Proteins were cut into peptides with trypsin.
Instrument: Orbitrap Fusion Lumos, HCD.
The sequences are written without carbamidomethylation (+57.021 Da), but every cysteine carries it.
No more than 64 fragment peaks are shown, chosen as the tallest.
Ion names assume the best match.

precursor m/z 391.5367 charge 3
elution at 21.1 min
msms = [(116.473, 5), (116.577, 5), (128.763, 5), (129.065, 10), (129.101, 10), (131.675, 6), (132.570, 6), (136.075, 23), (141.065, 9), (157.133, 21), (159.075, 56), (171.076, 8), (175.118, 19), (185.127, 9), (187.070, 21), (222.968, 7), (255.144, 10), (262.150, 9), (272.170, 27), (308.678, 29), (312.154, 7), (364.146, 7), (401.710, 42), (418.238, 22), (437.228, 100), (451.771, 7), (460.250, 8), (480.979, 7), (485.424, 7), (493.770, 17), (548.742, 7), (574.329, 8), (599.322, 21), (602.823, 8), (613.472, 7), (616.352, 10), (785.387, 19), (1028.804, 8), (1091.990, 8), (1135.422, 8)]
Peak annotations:
| m/z | ion |
|---|---|
| 437.228 | y8++ |
| 159.075 | a2+ |
| 401.710 | y7++ |
| 308.678 | y5++ |
| 272.170 | y2+ |
| 599.322 | y5-NH3+ |
| 157.133 | int. AL-CO |
| 187.070 | b2+ |
| 175.118 | y1+ |
| 785.387 | y7-NH3+ |
| 493.770 | y9++ |
| 616.352 | y5+ |
| 255.144 | y2-NH3+ |
| 129.065 | int. AG |
| 185.127 | int. AL |
Proposed peptide: DALAGESTRPR - high
Molecular formula: C47H81N17O18
Calculated monoisotopic mass: 1171.5945 Da
Precursor error: -5.3 ppm
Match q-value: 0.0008
Precursor neutral mass: 1171.588 Da
Order not shown by the fragments: D1-A2, G5-E6, S7-R9